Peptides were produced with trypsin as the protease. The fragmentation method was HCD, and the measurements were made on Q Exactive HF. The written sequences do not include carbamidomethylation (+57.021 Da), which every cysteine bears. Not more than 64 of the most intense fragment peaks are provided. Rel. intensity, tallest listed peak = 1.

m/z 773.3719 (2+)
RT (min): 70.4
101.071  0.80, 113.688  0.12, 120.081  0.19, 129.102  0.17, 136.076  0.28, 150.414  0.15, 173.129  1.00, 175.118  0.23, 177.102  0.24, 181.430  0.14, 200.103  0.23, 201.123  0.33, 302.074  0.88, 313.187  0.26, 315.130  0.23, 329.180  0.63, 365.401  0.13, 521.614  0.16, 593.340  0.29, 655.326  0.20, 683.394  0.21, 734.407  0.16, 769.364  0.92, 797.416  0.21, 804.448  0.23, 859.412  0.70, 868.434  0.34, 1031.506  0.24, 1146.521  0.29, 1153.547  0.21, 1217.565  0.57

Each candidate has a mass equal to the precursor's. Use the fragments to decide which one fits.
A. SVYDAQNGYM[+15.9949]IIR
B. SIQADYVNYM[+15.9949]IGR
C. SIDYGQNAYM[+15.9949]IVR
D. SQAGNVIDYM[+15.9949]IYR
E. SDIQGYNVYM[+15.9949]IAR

Option B, SIQADYVNYM[+15.9949]IGR. b and y ions matched in the spectrum: 1 for A, 9 for B, 2 for C, 1 for D and 1 for E.

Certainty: confident, 99%
Identified fragments:
  101.071 imm Q
  136.076 imm Y
  173.129 a2
  175.118 y1
  200.103 internal-QA
  201.123 b2
  313.187 internal-IQA
  315.130 internal-QAD
  329.180 b3
  655.326 y5
  769.364 y6
  868.434 y7
  1031.506 y8
  1146.521 y9
  1217.565 y10